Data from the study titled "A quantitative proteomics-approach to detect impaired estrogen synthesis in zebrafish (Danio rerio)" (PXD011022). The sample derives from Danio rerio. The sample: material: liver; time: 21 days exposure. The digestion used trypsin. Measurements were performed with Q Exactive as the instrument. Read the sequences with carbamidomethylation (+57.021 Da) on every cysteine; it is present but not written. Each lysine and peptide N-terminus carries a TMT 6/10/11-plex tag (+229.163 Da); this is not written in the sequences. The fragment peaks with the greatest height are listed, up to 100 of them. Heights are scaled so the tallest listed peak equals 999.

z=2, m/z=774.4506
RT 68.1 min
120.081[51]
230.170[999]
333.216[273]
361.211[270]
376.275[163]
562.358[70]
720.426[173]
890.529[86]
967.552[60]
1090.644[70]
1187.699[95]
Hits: {"MPTVGLGTWK": "99%"}
Intensity explained: 95% | Taxon: Danio rerio | Measured neutral mass: 1546.887 Da | Residues the ladder does not order: T3-V4, G5-L6, G7-T8
Annotation: {"tag ion": 230.170, "a1": 333.216, "b1": 361.211, "y1": 376.275, "y2": 562.358, "y4": 720.426, "y6": 890.529, "y8": 1090.644, "y9": 1187.699}